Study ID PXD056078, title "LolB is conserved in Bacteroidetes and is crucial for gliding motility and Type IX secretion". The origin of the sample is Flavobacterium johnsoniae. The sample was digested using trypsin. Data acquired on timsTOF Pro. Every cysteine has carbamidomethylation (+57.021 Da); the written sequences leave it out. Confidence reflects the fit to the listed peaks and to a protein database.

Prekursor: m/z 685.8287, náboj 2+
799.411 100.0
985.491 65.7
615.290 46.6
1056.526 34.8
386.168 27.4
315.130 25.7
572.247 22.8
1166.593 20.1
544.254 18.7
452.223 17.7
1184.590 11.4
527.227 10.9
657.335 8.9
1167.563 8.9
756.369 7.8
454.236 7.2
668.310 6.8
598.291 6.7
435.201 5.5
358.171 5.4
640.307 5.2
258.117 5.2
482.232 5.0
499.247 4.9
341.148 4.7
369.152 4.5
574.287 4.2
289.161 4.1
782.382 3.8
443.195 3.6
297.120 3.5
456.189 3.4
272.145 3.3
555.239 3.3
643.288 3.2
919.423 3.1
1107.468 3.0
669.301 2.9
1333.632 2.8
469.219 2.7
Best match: GEQAWIAYYNR
Estimated probability: 99%
Theoretical neutral mass: 1369.6415 Da; Precursor error: +1.0 ppm; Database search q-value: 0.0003; Protein: Starch-binding associating with outer membrane (SAMN05444388_103394, A0A1M5LA70); Organism: Flavobacterium johnsoniae
Assignments: 289.16 y2, 297.12 b3-H2O, 315.13 b3, 358.17 a4, 386.17 b4, 435.20 y3-NH3, 452.22 y3, 544.25 a5, 572.25 b5, 615.29 y4, 668.31 b6-NH3, 669.30 y5-NH3, 756.37 b7, 782.38 y6-NH3, 799.41 y6, 985.49 y7, 1056.53 y8, 1167.56 y9-NH3, 1184.59 y9